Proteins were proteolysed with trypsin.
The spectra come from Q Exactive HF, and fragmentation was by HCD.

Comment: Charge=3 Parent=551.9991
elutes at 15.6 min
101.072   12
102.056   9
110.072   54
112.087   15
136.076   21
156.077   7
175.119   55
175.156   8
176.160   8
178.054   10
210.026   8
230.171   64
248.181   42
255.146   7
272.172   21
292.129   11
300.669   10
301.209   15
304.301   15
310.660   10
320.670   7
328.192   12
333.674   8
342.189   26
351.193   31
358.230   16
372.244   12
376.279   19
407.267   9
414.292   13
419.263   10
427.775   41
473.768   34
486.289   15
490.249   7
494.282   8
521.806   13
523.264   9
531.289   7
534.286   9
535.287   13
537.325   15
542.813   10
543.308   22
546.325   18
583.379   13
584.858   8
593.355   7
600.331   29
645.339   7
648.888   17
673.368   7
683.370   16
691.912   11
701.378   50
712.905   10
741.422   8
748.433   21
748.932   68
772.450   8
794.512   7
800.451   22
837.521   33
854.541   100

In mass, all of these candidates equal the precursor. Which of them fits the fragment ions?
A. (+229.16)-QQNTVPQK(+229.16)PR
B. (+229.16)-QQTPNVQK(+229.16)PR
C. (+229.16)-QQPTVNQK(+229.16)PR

Answer A: (+229.16)-QQNTVPQK(+229.16)PR. Matched b and y ions stand at 12 for A, 7 for B and 7 for C.

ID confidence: near certain, 99%
Marked peaks:
175.119 → y1
272.172 → y2
854.541 → y5
427.775 → y5++
584.858 → y8++
648.888 → y9++
358.230 → b1
486.289 → b2
600.331 → b3
701.378 → b4
800.451 → b5
691.912 → b8++
255.146 → y2-NH3
837.521 → y5-NH3
419.263 → y5-NH3++
683.370 → b4-H2O
772.450 → a5
546.325 → p-NH3+++
583.379 → int(PQK(+229.16))
101.072 → Q immonium
112.087 → R-NH3 immonium
230.171 → intact tag